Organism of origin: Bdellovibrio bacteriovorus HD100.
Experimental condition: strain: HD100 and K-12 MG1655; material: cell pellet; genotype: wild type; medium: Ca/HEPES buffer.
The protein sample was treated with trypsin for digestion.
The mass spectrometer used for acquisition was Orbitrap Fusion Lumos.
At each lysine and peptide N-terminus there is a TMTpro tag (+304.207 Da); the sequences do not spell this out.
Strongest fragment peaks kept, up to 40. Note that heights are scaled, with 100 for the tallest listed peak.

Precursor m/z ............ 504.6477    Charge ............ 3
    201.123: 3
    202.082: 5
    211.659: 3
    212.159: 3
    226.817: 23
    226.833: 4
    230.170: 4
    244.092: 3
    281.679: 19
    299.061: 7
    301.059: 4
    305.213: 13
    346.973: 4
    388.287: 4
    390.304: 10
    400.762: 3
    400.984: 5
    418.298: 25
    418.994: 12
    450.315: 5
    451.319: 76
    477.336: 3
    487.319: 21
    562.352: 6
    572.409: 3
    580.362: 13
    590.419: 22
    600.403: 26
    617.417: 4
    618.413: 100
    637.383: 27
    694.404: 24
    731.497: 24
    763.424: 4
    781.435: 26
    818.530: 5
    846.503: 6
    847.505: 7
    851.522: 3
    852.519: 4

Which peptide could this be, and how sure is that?
ISILSGGEK (confident)

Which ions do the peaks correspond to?
201.123  int SI
202.082  int SGG
244.092  int GGE
281.679  y2-H2O++
305.213  whole tag
390.304  a1
418.298  b1
451.319  y1
477.336  a2
487.319  b2-H2O
562.352  y2-H2O
580.362  y2
590.419  a3
600.403  b3-H2O
618.413  b3
637.383  y3
694.404  y4
731.497  b4
763.424  y5-H2O
781.435  y5
818.530  b5

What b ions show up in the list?
b1, b3, b4 and b5.

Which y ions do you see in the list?
y1, y2, y3, y4 and y5.

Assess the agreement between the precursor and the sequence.
Error in ppm: -0.2 (calculated m/z 504.6478).